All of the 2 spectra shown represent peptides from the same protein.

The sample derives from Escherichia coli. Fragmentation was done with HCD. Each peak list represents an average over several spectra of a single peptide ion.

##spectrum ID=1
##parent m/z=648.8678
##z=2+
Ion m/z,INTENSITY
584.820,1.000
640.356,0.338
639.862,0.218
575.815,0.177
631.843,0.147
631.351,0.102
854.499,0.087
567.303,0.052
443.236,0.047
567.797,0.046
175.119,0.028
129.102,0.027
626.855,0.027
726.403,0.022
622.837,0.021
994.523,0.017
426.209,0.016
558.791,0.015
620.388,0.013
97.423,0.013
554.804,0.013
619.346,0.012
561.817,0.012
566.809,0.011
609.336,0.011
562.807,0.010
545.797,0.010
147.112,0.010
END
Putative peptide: QTGRPHGFLRK, secure
Fragment assignments:
mz,ion
129.102,y1-H2O
147.112,y1
426.209,b4-NH3
443.236,b4
566.809,b10-H2O++
567.303,b10-NH3++
567.797,b10-NH3++ isotope
575.815,b10++
620.388,y5
639.862,parent-H2O++
640.356,parent-NH3++
854.499,y7
994.523,b9

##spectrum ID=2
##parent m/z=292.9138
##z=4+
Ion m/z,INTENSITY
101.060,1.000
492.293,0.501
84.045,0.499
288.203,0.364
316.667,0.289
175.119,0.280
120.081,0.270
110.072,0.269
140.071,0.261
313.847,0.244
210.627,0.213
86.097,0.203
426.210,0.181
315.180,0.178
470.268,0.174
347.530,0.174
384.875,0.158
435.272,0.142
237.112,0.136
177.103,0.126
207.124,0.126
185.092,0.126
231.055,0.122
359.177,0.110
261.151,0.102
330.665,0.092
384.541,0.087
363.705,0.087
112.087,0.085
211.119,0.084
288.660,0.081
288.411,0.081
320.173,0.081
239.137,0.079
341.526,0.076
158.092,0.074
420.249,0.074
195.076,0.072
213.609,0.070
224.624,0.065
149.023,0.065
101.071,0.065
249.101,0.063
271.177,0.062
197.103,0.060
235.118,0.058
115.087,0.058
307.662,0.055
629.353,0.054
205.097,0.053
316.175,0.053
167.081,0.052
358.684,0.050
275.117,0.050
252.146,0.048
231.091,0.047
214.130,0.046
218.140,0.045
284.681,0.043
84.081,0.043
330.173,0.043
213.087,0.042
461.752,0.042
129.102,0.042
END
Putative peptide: QTGRPHGFLR, secure
Fragment assignments:
mz,ion
84.045,imm. Q-NH3
86.097,imm. L/I
101.071,a1
110.072,imm. H
112.087,imm. R-NH3
120.081,imm. F
158.092,y1-NH3
175.119,y1
177.103,int GF-CO
205.097,int GF
207.124,int PH-CO
213.087,b2-NH3
213.609,b4-NH3++
214.130,int GR
218.140,y3++
235.118,int PH
271.177,y2-NH3
288.203,y2
288.411,parent-H2O++++
288.660,parent-NH3++++
313.847,y8+++
315.180,y5++
330.173,b6-H2O++
330.665,b6-NH3++
347.530,y9+++
358.684,b7-H2O++
359.177,b7-NH3++
363.705,y6++
426.210,b4-NH3
435.272,y3
461.752,y8-NH3++
470.268,y8++
492.293,y4
629.353,y5

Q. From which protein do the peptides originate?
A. Small ribosomal subunit protein uS14 (rpsN, P0AG59).

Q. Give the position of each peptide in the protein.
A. QTGRPHGFLR (66-75), QTGRPHGFLRK (66-76).

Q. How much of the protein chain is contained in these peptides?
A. Sequence coverage: 11/101 residues, 11%.